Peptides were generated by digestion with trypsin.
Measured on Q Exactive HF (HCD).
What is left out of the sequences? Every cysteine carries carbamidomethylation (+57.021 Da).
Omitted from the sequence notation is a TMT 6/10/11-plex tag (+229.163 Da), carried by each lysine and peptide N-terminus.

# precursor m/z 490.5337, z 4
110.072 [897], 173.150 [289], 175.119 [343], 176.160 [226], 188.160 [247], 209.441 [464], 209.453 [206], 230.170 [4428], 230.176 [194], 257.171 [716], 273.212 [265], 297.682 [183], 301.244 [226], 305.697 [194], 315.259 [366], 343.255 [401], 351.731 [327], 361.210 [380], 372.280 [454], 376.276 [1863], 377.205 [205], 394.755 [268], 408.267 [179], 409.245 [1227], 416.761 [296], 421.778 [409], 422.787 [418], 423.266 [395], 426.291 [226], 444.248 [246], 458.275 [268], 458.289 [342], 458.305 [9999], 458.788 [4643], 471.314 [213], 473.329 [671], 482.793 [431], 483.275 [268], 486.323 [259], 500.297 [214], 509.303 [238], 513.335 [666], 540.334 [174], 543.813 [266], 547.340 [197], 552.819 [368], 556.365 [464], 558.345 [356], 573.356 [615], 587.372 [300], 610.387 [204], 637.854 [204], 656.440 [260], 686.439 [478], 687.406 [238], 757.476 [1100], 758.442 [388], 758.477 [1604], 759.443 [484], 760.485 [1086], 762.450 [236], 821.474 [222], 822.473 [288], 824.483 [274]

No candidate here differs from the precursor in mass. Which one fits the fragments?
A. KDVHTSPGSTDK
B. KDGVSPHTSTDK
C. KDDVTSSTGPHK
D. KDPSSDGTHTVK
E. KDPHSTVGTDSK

C, peptide KDDVTSSTGPHK. Matching b and y ions: 2 for A, 2 for B, 9 for C, 2 for D and 2 for E.

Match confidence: high
Peak assignments:
230.170  intact tag
376.276  y1
409.245  b3++
110.072  imm. H
257.171  y2++
513.335  y2
552.819  b6++
351.731  b2++
543.813  b6-H2O++
509.303  b5++
500.297  b5-H2O++
610.387  y3
637.854  b8-H2O++
305.697  y3++